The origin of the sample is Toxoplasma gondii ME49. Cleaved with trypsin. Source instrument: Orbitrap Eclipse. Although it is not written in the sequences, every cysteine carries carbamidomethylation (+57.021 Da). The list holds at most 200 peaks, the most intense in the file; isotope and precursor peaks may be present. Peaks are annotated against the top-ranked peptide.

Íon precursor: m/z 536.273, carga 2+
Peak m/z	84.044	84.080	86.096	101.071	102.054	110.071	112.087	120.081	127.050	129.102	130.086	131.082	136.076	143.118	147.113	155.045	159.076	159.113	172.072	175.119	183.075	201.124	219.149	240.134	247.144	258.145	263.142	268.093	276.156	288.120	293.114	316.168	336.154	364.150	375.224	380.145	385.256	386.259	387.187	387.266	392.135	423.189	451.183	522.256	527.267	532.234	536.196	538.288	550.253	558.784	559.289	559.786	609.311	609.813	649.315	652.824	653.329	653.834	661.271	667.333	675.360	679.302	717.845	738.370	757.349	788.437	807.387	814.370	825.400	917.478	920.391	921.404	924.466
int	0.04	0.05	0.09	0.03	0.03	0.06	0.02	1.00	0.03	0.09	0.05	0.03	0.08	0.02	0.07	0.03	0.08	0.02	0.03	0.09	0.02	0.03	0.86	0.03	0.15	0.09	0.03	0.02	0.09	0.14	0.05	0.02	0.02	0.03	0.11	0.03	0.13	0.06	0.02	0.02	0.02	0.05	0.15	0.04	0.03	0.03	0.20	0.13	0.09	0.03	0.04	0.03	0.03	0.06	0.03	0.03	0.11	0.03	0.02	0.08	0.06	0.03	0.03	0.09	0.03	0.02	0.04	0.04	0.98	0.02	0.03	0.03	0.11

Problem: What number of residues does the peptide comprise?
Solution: Residues: 9.

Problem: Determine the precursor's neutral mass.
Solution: The expression (m/z − 1.00728) × 2 evaluates to 1070.531 Da.

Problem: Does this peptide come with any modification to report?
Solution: No, there is none to report.

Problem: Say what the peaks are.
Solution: imm E-18 at 84.044; imm K-17 at 84.080; imm E at 102.054; imm F at 120.081; y1-18 at 129.102; y1-17 at 130.086; internal SA-28 at 131.082; imm Y at 136.076; y1 at 147.113; internal SA at 159.076; a2 at 219.149; b2 at 247.144; y2-18 at 258.145; y2 at 276.156; internal SAE at 288.120; internal EY at 293.114; b3-18 at 316.168; internal AEY at 364.150; y3 at 375.224; internal VSAE at 387.187; internal SAEY at 451.183; p-18^2 at 527.267; y4 at 538.288; y5-18 at 649.315; y5 at 667.333; y6 at 738.370; y7-18 at 807.387; y7 at 825.400; y8 at 924.466

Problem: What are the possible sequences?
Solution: FVSAEYVEK
Estimated confidence: near certain

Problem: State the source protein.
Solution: Uncharacterized protein (TGME49_201140, S8F9Q8), residues 732 to 740.

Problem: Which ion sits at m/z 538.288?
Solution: That's y4 at m/z 538.288, in other words the last 4 residues (YVEK), charge 1+.

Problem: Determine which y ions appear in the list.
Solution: y1, y2, y3, y4, y5, y6, y7 and y8.